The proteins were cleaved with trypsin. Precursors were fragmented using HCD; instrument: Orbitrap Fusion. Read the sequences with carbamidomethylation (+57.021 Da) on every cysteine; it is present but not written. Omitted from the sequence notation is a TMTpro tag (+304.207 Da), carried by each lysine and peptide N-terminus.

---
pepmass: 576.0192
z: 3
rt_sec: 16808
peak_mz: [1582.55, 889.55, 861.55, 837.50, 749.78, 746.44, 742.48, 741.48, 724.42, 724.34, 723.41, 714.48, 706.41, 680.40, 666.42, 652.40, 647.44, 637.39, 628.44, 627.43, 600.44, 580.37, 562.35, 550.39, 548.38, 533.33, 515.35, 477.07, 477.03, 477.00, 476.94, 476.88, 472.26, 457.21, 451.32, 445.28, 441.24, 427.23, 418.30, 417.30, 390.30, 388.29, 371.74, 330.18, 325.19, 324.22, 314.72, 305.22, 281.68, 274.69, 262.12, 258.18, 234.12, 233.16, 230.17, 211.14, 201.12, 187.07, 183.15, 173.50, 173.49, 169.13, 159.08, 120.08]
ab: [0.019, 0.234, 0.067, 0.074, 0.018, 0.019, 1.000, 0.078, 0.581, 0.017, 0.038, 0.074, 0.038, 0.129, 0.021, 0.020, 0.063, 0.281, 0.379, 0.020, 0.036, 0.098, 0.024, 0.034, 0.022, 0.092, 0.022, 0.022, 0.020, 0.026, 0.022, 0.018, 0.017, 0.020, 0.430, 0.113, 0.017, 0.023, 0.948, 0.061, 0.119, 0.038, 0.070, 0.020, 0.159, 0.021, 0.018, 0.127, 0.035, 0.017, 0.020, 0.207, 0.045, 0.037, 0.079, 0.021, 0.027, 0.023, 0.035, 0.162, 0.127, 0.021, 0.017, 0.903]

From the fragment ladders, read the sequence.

Charge 3+ and m/z 576.0192 put the neutral mass of the precursor at 1725.036 Da.

y ions: C-terminus first, starting mass water plus a proton (19.018):
y1 451.32: +432.30 = K(+304.21)
y2 580.37: +129.05 = E
y3 637.39: +57.02 = G
y4 724.42: +87.03 = S
y5 837.50: +113.08 = L/I
From the last y ion to the intact peptide (MH+): 888.54 = an unread stretch

Stepping through the b ions from the N-terminus, beginning from a proton (1.007):
b1 418.30: +417.29 = L/I with the terminal +304.21
b2 515.35: +97.05 = P
b3 628.44: +113.09 = L/I
b4 742.48: +114.04 = N
b5 889.55: +147.07 = F

The matched peptide reads LPLNFLSGEK and has a calculated mass of 1725.032 Da. The ladders do not distinguish L from I.

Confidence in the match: 99%
What each peak is: {"120.08": "Imm-F", "159.08": "GE-28 internal", "183.15": "PL-28 internal", "187.07": "GE internal", "201.12": "LS internal", "211.14": "PL internal", "234.12": "NF-28 internal", "262.12": "NF internal", "281.68": "y2-18^2", "305.22": "tag ion", "325.19": "PLN internal", "390.30": "a1", "418.30": "b1", "451.32": "y1", "472.26": "PLNF internal", "515.35": "b2", "562.35": "y2-18", "580.37": "y2", "600.44": "a3", "628.44": "b3", "637.39": "y3", "706.41": "y4-18", "714.48": "a4", "724.42": "y4", "742.48": "b4", "837.50": "y5", "861.55": "a5", "889.55": "b5"}